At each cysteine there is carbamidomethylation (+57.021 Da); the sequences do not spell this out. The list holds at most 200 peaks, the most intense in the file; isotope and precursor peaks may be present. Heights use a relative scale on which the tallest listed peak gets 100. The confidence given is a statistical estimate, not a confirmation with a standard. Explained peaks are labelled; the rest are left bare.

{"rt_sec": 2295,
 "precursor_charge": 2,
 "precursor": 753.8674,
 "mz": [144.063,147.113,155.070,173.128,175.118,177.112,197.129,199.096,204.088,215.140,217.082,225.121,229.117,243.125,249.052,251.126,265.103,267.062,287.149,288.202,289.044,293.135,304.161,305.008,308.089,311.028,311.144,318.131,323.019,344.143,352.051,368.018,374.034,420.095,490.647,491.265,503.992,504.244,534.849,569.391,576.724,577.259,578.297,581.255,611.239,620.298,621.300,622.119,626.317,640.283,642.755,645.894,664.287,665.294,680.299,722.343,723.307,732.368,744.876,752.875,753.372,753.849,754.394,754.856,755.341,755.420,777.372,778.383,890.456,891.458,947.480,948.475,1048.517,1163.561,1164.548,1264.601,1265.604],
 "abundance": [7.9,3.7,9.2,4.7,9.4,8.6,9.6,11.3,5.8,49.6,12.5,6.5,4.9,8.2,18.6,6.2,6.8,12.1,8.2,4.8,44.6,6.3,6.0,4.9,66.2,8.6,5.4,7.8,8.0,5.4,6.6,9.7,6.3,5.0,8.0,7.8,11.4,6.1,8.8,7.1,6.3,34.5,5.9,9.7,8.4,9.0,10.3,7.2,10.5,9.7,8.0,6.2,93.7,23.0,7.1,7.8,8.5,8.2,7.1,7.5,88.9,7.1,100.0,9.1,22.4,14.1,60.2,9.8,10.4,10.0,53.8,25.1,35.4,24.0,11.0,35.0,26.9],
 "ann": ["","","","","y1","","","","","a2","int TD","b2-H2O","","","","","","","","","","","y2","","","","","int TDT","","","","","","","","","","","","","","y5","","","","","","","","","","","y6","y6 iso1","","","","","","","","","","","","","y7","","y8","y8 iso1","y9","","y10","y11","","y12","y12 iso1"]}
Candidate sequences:
* ELTDTGLLSGSEER	99%
PTMs: none
Precursor mass error: -0.5 ppm
Intensity explained: 39%
Cleavages seen: 10 of 13
Protein: Cytoplasmic dynein 1 heavy chain 1 (DYNC1H1, Q14204)
Protein positions: 1305-1318
Taxon: Homo sapiens
Measured neutral mass: 1505.720 Da
Order taken from the database: E1-L2, G10-E12

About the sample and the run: Sample organism: Homo sapiens. Fragmentation = HCD.